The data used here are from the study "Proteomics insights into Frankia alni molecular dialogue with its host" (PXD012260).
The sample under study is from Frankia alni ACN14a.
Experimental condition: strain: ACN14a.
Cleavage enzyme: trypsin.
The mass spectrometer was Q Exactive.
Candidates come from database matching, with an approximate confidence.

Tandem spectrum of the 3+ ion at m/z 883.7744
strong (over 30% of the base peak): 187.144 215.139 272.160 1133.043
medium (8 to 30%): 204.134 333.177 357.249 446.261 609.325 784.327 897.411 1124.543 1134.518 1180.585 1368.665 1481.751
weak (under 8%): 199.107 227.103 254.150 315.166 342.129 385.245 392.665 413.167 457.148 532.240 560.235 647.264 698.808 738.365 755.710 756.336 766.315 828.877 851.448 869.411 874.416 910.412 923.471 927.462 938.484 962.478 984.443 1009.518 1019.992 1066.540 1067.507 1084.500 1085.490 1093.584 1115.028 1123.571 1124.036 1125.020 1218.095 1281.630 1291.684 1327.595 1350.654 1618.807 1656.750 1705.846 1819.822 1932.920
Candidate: TLGIPEDAFSHISTGGGASLEYLEGK
Estimated probability: 99%
Chemical formula: C117H181N29O41
Monoisotopic mass: 2648.2970 Da
Share of listed intensity explained: 77%
Cleavages seen: 21 of 25
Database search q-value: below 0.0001
Species: Frankia alni
Assigned peaks:
- 187.14: a2
- 199.11: internal PE-CO
- 204.13: y2
- 215.14: b2
- 227.10: internal PE
- 254.15: b3-H2O
- 272.16: b3
- 315.17: y3-H2O
- 333.18: y3
- 342.13: internal PED
- 357.25: a4
- 385.25: b4
- 413.17: internal PEDA
- 446.26: y4
- 560.24: internal PEDAF
- 609.33: y5
- 647.26: internal PEDAFS
- 738.37: y6
- 851.45: y7
- 938.48: y8
- 962.48: y19^2+
- 1009.52: y9
- 1019.99: y20^2+
- 1066.54: y10
- 1084.50: y21^2+
- 1123.57: y11
- 1124.04: y22-H2O^2+
- 1124.54: y22-H2O^2+ 13C
- 1133.04: y22^2+
- 1180.59: y12
- 1218.10: y24^2+
- 1350.65: b13-H2O
- 1368.67: b13
- 1481.75: y15
- 1618.81: y16
- 1705.85: y17